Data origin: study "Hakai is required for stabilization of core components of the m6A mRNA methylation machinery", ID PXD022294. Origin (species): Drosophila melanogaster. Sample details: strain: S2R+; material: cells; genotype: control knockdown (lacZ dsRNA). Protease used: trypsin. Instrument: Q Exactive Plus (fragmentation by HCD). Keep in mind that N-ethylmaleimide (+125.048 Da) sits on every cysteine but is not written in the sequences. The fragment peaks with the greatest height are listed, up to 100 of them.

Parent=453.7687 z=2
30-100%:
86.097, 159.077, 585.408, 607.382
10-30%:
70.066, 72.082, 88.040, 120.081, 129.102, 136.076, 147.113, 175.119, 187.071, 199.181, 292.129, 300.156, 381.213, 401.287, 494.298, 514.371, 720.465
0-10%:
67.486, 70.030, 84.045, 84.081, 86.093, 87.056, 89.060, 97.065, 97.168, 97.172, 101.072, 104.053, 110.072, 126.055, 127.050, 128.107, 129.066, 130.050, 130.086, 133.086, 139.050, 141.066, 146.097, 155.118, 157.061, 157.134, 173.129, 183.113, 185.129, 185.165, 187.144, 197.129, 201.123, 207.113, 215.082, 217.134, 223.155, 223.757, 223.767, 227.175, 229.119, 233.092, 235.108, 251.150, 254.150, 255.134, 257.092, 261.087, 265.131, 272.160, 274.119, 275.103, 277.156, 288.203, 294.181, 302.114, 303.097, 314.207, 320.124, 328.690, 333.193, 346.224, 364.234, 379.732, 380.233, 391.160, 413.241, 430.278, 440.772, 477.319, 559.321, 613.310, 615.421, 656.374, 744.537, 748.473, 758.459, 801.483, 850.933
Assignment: DALLISFK
Match confidence: very strong
Mods: none; Molecular formula: C43H71N9O12; Calculated monoisotopic mass: 905.5222 Da; Error: +0.7 ppm; Matched intensity: 51%; Cleavages seen: 6 of 7; Precursor neutral mass: 905.523 Da; Order taken from the database: D1-A2
Fragment matches:
mz,ion
84.08,K-17 immonium
86.10,L/I immonium
88.04,a1
120.08,F immonium
129.10,y1-18
130.09,y1-17
147.11,y1
157.13,AL-28 internal
159.08,a2
173.13,IS-28 internal
183.11,IS-18 internal
185.13,AL internal
187.07,b2
199.18,LL-28 internal
201.12,IS internal
207.11,SF-28 internal
227.18,LL internal
235.11,SF internal
272.16,a3
277.16,y2-17
294.18,y2
300.16,b3
314.21,LIS internal
381.21,y3
413.24,b4
494.30,y4
607.38,y5
720.47,y6